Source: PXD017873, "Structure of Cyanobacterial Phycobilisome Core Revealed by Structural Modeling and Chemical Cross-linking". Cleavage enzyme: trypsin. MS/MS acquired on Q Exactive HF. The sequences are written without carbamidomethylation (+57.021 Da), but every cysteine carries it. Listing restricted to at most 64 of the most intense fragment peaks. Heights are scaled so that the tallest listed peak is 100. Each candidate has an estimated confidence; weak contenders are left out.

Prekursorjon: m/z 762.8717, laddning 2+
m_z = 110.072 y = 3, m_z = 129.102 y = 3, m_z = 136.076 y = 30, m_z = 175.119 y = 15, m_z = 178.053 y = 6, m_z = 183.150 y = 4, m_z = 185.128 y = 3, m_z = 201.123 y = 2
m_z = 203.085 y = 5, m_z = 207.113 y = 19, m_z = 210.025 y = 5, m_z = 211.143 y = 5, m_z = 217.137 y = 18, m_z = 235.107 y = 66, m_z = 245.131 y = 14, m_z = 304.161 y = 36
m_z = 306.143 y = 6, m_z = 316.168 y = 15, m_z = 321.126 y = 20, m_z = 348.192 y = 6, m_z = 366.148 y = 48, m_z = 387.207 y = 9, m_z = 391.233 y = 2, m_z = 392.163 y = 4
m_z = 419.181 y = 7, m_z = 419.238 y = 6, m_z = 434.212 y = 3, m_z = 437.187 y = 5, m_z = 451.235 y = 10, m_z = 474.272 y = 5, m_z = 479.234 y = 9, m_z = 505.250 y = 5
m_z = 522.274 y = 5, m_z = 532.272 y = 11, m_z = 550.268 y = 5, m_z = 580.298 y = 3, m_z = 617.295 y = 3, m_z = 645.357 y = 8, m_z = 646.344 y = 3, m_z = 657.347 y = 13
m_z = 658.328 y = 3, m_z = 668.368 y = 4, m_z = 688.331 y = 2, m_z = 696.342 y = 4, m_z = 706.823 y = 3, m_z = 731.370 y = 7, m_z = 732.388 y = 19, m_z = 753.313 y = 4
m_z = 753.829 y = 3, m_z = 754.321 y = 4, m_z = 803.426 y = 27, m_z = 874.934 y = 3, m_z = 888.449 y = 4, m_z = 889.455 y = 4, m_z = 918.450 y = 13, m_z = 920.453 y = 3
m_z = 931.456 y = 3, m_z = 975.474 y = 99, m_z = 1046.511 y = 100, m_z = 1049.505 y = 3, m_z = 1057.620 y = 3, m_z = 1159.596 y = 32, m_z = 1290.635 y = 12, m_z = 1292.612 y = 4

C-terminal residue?
It is arginine (R).

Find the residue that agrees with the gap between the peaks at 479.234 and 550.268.
Here the gap is 71.034, a match for alanine (A) with its residue mass of 71.037.

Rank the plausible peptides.
  YAMLAGDASILDER	almost certain

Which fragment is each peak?
y1	175.12
y2	304.16
y4	532.27
y5	645.36
y6	732.39
y7	803.43
y8	918.45
y9	975.47
y10	1046.51
y11	1159.60
y11++	580.30
y12	1290.64
b2	235.11
b3	366.15
b4	479.23
b5	550.27
a2	207.11
a4	451.24
a5	522.27
int LA	185.13
int SI	201.12
int AM	203.09
int ML-CO	217.14
int ML	245.13
int AML	316.17
int AMLA	387.21
imm Y	136.08

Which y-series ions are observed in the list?
y1, y2, y4, y5, y6, y7, y8, y9, y10, y11 and y12.